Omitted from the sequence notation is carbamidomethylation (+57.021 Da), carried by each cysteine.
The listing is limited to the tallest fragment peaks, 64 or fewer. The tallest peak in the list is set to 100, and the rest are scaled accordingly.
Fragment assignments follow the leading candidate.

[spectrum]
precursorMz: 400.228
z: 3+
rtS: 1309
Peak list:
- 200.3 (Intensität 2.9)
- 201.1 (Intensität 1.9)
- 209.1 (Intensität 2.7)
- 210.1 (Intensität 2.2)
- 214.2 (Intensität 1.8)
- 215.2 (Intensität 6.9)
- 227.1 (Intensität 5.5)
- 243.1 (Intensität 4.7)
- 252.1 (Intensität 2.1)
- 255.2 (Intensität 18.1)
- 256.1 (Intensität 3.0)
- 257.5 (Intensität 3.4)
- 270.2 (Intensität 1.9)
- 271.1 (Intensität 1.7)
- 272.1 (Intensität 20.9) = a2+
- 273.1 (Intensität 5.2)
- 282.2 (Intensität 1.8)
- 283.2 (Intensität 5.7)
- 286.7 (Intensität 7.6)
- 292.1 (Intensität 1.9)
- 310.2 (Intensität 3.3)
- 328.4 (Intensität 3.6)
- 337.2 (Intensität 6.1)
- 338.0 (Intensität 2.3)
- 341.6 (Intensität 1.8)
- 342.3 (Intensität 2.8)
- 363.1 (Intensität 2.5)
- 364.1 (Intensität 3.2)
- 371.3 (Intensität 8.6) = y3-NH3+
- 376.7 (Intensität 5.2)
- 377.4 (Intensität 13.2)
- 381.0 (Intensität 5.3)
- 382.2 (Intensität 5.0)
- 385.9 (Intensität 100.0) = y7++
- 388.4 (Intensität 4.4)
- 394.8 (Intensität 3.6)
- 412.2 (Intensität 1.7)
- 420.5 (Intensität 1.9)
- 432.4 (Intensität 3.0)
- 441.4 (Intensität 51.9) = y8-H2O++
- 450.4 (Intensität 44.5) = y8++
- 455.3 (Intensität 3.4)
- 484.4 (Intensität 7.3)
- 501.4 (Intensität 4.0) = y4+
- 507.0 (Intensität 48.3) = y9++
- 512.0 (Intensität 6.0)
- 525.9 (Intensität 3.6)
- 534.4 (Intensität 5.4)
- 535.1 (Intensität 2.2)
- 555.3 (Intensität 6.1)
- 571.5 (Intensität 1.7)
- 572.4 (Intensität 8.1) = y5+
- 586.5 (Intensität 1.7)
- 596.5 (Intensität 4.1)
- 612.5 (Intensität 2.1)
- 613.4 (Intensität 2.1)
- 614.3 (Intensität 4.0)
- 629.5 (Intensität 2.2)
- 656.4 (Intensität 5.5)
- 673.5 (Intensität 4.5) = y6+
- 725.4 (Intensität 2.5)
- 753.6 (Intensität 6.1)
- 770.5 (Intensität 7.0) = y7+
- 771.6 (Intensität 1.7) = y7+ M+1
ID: WIEPTALGRR, very strong
Chemical formula: C54H87N17O14; Calculated monoisotopic mass: 1197.6618 Da; Explained intensity: 58%; Protein's organism: Caenorhabditis elegans; Precursor neutral mass: 1197.662 Da

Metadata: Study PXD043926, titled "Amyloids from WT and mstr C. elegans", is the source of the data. Sample origin: Caenorhabditis elegans. Sample details: strain: N2; genotype: wild type; material: whole worms; time: young adult; extract: amyloid enrichment (water-recovered, NaCl-precipitated insoluble fraction). Digestion was done with trypsin. Peptides were fragmented with HCD and the spectra were recorded on Orbitrap Fusion Lumos. Fragment m/z values are accurate only to about 0.5.